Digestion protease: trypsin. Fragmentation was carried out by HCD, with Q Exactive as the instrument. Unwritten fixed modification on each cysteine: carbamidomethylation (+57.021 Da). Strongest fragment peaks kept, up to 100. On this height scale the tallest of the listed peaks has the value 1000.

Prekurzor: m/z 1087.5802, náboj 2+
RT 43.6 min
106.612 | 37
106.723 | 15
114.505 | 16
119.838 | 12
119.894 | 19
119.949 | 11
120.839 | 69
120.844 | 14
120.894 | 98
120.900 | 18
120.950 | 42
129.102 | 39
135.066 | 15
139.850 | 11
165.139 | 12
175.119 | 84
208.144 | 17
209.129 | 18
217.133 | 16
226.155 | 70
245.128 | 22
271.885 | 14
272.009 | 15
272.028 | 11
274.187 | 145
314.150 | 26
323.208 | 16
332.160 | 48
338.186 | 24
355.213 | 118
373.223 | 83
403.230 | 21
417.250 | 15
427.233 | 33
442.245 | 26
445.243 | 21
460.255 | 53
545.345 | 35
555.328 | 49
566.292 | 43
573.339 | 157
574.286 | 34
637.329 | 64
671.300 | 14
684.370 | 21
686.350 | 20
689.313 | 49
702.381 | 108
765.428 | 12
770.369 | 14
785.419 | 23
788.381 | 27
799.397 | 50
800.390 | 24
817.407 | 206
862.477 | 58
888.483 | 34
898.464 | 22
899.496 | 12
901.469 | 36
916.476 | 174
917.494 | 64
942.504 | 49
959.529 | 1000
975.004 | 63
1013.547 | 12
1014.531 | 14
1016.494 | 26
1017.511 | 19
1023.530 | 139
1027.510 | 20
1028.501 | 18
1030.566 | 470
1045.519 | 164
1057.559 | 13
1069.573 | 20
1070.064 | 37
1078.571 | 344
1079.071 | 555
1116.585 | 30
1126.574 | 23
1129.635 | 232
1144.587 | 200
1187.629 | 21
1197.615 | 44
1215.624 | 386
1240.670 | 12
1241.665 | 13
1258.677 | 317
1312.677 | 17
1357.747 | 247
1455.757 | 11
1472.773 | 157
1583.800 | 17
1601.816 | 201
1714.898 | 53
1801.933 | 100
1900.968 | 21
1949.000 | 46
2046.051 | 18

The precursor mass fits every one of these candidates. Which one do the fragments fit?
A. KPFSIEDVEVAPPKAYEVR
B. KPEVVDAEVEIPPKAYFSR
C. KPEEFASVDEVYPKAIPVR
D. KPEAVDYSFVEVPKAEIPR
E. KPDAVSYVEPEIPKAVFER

The answer is KPFSIEDVEVAPPKAYEVR, option A. Matched b and y ions per candidate: 33 for A, 7 for B, 8 for C, 6 for D and 8 for E.

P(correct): 0.99
Fragment matches: 959.529 [y8] | 1079.071 [parent-NH3++] | 1030.566 [y9] | 1215.624 [b11] | 1078.571 [parent-H2O++] | 1258.677 [y11] | 1357.747 [y12] | 1129.635 [y10] | 817.407 [b7] | 1601.816 [y14] | 1144.587 [b10] | 916.476 [b8] | 1045.519 [b9] | 573.339 [b5] | 1472.773 [y13] | 274.187 [y2] | 1023.530 [y18++] | 355.213 [b3-H2O] | 702.381 [b6] | 1801.933 [y16] | 175.119 [y1] | 373.223 [b3] | 226.155 [b2] | 637.329 [y5] | 975.004 [y17++] | 862.477 [y7] | 460.255 [b4] | 1714.898 [y15] | 799.397 [b7-H2O] | 555.328 [b5-H2O] | 689.313 [internal PFSIED] | 942.504 [y8-NH3] | 332.160 [internal PFS] | 1949.000 [y17] | 1197.615 [b11-H2O] | 566.292 [y4] | 901.469 [y16++] | 545.345 [a5] | 574.286 [internal PFSIE] | 888.483 [a8] | 1116.585 [a10] | 314.150 [internal PFS-H2O] | 442.245 [b4-H2O] | 1126.574 [b10-H2O] | 245.128 [internal PF] | 898.464 [b8-H2O] | 1900.968 [b17] | 684.370 [b6-H2O] | 445.243 [internal PFSI] | 1187.629 [a11] | 403.230 [y3] | 1027.510 [b9-H2O] | 686.350 [internal PPKAYE] | 209.129 [b2-NH3] | 1028.501 [b9-NH3] | 2046.051 [y18] | 1312.677 [b12] | 1583.800 [y14-H2O] | 208.144 [b2-H2O] | 323.208 [internal PPK] | 217.133 [internal PF-CO] | 1014.531 [y18-H2O++] | 1241.665 [y11-H2O M+1] | 1013.547 [y9-NH3] | 1240.670 [y11-H2O] | 765.428 [y6] | 1455.757 [y13-NH3]